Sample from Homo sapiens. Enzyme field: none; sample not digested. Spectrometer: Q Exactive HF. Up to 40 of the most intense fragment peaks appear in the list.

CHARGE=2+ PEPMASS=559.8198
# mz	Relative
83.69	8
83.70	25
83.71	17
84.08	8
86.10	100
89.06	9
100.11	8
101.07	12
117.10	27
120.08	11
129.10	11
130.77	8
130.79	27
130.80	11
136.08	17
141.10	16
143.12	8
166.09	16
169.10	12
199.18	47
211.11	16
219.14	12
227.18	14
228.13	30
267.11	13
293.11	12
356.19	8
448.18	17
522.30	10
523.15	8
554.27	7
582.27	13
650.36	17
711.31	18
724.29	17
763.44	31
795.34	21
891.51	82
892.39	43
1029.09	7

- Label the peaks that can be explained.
  Imm-L/I	86.10
Imm-Q	101.07
Imm-F	120.08
y1	166.09
b2-NH3	211.11
b2	228.13
b3	356.19
y4	522.30
y5	650.36
y6	763.44
y7	891.51

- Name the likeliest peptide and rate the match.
  VQQLQRLSF
Conf.: 0.99

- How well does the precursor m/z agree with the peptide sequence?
  The error is +0.6 ppm, given a calculated m/z of 559.8195.